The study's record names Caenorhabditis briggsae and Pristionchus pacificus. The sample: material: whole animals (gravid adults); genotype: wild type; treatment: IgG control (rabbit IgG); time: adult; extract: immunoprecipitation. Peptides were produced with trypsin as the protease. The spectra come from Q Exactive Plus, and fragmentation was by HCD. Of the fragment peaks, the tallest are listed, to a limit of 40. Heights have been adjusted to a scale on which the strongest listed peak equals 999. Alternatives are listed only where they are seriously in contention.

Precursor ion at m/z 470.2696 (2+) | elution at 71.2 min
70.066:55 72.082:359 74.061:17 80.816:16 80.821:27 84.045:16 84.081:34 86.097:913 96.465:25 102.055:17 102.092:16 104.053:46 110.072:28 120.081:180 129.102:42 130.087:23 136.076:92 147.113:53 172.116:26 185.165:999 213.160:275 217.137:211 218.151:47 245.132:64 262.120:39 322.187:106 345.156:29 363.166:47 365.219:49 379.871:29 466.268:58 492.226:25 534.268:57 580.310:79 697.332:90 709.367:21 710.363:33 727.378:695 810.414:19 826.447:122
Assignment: LVFNTFAK [0.99]
Modifications: none
Calculated monoisotopic mass: 938.5226 Da
Precursor mass error: +2.2 ppm
Intensity explained: 80%
Bonds covered: 7 of 7
Measured neutral mass: 938.525 Da
Order not shown by the fragments: none
Fragment matches:
| m/z | ion |
|---|---|
| 147.113 | y1 |
| 218.151 | y2 |
| 365.219 | y3 |
| 466.268 | y4 |
| 580.310 | y5 |
| 727.378 | y6 |
| 826.447 | y7 |
| 213.160 | b2 |
| 129.102 | y1-H2O |
| 130.087 | y1-NH3 |
| 709.367 | y6-H2O |
| 185.165 | a2 |
| 262.120 | FN internal |
| 345.156 | FNT-H2O internal |
| 363.166 | FNT internal |
| 72.082 | imm(V) |
| 74.061 | imm(T) |
| 84.081 | imm(K-NH3) |
| 86.097 | imm(L/I) |
| 120.081 | imm(F) |